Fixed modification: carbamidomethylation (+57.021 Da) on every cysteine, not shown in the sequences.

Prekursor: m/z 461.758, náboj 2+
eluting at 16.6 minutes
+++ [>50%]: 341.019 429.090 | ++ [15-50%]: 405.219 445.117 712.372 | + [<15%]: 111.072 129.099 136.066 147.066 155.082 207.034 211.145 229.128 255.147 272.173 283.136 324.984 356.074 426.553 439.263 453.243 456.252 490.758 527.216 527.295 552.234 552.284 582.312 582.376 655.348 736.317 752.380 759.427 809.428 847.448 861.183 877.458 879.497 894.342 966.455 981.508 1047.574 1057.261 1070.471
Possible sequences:
- LPGQAPSPR, 0.99
Modified residues: none
Calculated monoisotopic mass: 921.5032 Da
Share of listed intensity explained: 27%
Bond coverage: 6 of 8
Source protein: Protein GLUTELIN PRECURSOR ACCUMULATION 3 isoform X1 (LOC101515424, A0A3Q7X8K0)
Residues: 227-235
Taxon: Cicer arietinum
Peak identities: 712.372 = y7, 405.219 = y8^2+, 456.252 = y4, 527.295 = y5, 809.428 = y8, 655.348 = y6, 211.145 = b2, 255.147 = y2-NH3, 272.173 = y2, 453.243 = prec-NH3^2+

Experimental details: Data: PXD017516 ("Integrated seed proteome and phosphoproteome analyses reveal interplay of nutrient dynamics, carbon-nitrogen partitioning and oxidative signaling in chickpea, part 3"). The sample was taken from Cicer arietinum. The proteins had been digested by trypsin. The mass spectrometer was TripleTOF 6600.